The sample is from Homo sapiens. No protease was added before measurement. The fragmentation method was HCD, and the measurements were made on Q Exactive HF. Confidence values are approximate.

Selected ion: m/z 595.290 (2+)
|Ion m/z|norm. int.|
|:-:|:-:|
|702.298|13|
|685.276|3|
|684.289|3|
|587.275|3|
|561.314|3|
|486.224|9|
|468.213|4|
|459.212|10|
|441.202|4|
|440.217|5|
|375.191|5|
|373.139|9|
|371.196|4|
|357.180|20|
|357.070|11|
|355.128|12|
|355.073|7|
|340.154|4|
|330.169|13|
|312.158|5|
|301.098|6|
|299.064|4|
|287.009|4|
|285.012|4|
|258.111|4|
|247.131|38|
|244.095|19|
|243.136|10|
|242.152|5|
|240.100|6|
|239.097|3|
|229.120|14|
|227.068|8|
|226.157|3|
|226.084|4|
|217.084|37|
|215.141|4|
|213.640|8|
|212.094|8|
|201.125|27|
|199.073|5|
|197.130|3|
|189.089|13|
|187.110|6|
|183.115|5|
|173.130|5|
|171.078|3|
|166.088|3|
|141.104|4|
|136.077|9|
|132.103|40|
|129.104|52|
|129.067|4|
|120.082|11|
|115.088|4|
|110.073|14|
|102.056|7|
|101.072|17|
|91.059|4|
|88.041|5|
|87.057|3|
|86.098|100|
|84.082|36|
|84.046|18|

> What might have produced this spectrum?
SEIEQDIQDL - 0.99

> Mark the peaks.
132.103 [y1], 247.131 [y2], 375.191 [y3], 217.084 [b2], 330.169 [b3], 459.212 [b4], 587.275 [b5], 702.298 [b6], 229.120 [y2-H2O], 357.180 [y3-H2O], 199.073 [b2-H2O], 312.158 [b3-H2O], 441.202 [b4-H2O], 684.289 [b6-H2O], 685.276 [b6-NH3], 189.089 [a2], 215.141 [internal EI-CO], 240.100 [internal EQ-H2O], 242.152 [internal IQ], 243.136 [internal EI], 244.095 [internal QD], 258.111 [internal EQ], 355.128 [internal EQD-H2O], 371.196 [internal IEQ], 373.139 [internal EQD], 486.224 [internal IEQD], 84.046 [immonium E-H2O], 86.098 [immonium L/I], 88.041 [immonium D], 101.072 [immonium Q], 102.056 [immonium E]

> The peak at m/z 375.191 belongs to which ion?
The ion y3 accounts for m/z 375.191: the last 3 residues (QDL), charge 1+.

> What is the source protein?
Ubiquitin carboxyl-terminal hydrolase 28 (USP28, Q96RU2), residues 550 to 559.